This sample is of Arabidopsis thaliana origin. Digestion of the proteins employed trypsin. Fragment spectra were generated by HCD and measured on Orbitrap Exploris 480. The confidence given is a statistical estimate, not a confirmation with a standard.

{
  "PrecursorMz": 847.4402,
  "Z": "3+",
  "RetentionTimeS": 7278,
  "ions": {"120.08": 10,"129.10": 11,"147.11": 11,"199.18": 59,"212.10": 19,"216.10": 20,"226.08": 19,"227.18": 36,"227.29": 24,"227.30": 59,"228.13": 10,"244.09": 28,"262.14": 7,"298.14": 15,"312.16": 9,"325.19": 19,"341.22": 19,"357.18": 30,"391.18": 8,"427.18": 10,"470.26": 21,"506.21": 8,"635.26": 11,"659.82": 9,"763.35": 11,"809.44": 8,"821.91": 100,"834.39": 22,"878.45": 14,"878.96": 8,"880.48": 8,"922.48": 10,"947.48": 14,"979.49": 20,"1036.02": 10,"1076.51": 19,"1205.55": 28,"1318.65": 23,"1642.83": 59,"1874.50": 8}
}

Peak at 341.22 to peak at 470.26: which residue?
A gap of 129.04 fits glutamate (E), residue mass 129.04.

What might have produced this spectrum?
#1 ILNEIDSLPNILEEIAKEDEDK [almost certain, 99%]

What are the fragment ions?
  147.11 y1
  262.14 y2
  391.18 y3
  506.21 y4
  635.26 y5
  763.35 y6
  834.39 y7
  947.48 y8
  1076.51 y9
  1205.55 y10
  1318.65 y11
  659.82 y11++
  1642.83 y14
  821.91 y14++
  878.45 y15++
  979.49 y17++
  1036.02 y18++
  227.18 b2
  341.22 b3
  470.26 b4
  129.10 y1-H2O
  880.48 b8-H2O
  199.18 a2
  212.10 internal-PN
  216.10 internal-NE-CO
  226.08 internal-NE-H2O
  228.13 internal-LN
  244.09 internal-NE
  325.19 internal-LPN
  357.18 internal-LNE